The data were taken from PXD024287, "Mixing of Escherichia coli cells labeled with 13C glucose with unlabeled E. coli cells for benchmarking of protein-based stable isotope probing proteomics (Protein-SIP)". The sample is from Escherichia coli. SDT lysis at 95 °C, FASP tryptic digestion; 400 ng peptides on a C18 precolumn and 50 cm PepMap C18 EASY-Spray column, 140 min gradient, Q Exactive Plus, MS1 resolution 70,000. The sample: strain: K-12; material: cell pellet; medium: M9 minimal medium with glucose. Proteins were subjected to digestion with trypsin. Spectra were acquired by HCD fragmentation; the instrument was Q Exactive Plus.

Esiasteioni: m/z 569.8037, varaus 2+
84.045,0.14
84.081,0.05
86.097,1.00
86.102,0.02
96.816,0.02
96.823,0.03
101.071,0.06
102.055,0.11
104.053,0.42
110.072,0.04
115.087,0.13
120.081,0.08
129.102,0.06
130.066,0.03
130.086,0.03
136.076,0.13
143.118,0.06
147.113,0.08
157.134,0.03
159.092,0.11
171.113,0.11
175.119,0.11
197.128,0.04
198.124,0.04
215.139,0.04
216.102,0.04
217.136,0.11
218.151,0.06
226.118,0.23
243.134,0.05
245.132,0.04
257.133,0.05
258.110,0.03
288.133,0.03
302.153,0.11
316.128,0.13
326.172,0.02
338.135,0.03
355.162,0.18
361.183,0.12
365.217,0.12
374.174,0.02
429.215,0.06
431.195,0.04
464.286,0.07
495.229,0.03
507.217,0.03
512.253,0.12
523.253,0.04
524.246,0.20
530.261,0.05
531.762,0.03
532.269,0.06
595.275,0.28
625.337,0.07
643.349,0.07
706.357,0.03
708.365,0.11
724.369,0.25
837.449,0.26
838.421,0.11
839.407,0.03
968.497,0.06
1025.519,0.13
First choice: LGMLEMVFAK
Confidence: very strong
Elemental formula: C52H87N11O13S2
Calculated mass: 1137.5926 Da
Explained intensity: 54%
Taxon: Escherichia coli
Observed mass: 1137.593 Da
Residues the ladder does not order: E5-M6
Annotation: y1 147.11; y2 218.15; y3 365.22; y4 464.29; y6 724.37; y7 837.45; y8 968.50; y9 1025.52; b2 171.11; b3 302.15; y1-H2O 129.10; y1-NH3 130.09; y6-H2O 706.36; a2 143.12; int(LE-CO) 215.14; int(ML-CO) 217.14; int(LE) 243.13; int(ML) 245.13; int(MLE) 374.17; int(GMLE) 431.20; immonium E-H2O 84.05; immonium K-NH3 84.08; immonium L/I 86.10; immonium E 102.06; immonium M 104.05; immonium F 120.08
Likely interfering peptide: WELTIPQELAYGER, charge 3, m/z 568.96; its peaks: y1 175.12; b2 316.13; y3 361.18; b3 429.22; y4 524.25; b4 530.26; b5 643.35; y6 708.37